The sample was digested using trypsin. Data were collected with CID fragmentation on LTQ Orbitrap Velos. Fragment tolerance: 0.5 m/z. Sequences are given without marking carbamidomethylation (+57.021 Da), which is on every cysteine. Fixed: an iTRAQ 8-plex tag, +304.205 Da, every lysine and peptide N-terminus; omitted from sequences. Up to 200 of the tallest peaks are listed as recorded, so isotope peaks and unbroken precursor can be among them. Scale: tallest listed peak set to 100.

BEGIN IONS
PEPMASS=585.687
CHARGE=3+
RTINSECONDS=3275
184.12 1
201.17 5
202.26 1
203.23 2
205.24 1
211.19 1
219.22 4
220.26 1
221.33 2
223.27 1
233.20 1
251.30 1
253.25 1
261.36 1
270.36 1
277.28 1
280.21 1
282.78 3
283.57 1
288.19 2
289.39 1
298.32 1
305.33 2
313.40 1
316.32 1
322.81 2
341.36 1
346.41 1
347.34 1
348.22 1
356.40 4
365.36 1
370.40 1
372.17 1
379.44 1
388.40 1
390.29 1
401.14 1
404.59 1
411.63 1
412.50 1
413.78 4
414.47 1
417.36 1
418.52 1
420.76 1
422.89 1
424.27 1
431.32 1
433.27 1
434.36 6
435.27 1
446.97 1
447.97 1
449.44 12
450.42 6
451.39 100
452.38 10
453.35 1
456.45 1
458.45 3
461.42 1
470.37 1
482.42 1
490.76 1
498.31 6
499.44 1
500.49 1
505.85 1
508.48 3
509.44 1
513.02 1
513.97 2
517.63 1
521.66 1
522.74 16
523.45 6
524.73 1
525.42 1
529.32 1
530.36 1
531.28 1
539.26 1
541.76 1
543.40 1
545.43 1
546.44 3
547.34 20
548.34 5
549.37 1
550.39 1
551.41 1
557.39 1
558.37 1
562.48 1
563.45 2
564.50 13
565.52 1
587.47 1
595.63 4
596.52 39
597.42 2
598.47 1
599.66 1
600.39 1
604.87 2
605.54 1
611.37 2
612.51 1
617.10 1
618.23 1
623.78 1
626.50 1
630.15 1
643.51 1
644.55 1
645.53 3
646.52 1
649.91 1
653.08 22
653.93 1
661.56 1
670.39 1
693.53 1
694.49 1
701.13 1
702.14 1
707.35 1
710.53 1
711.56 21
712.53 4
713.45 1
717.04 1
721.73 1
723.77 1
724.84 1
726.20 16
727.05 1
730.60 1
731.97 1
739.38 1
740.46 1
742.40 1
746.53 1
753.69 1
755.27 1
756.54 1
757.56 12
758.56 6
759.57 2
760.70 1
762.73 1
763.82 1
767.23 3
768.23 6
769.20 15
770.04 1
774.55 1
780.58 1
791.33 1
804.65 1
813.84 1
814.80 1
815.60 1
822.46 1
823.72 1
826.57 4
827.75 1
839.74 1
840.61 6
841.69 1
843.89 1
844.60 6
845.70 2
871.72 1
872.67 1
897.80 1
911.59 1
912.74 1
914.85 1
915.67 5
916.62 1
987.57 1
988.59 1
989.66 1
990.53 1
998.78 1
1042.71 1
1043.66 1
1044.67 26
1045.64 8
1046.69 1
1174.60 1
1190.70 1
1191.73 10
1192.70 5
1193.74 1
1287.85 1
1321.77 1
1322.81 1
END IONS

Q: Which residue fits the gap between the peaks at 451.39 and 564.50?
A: The gap equals 113.11 and corresponds to leucine or isoleucine (L/I), which has a residue mass of 113.08.

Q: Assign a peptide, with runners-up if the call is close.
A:
1. ELPLSAEFLK (99%)

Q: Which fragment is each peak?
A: 282.78 y2(2+), 356.40 y3(2+), 434.36 b1, 435.27 b1 isotope, 449.44 b6-18(2+), 451.39 y1, 452.38 y1 isotope, 458.45 b6(2+), 513.97 b7-18(2+), 522.74 b7(2+), 546.44 y2-18, 547.34 b2, 548.34 b2 isotope, 564.50 y2, 565.52 y2 isotope, 596.52 b8(2+), 653.08 b9(2+), 711.56 y3, 712.53 y3 isotope, 757.56 b4, 758.56 b4 isotope, 826.57 b5-18, 827.75 b5-18 isotope, 840.61 y4, 841.69 y4 isotope, 844.60 b5, 845.70 b5 isotope, 915.67 b6, 916.62 b6 isotope, 1044.67 b7, 1045.64 b7 isotope, 1191.73 b8, 1192.70 b8 isotope

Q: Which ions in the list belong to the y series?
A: y1, y2, y3 and y4.

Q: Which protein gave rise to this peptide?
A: tRNA (32-2'-O)-methyltransferase regulator THADA (Thada, A0ABK0L617, Rattus norvegicus), residues 1882 to 1891; the same sequence is also encoded elsewhere (other genes: 1).

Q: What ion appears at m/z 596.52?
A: What appears at m/z 596.52 is b8(2+), namely the first 8 residues (ELPLSAEF), charge 2+.

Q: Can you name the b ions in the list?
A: b1, b2, b4, b5, b6, b7, b8 and b9.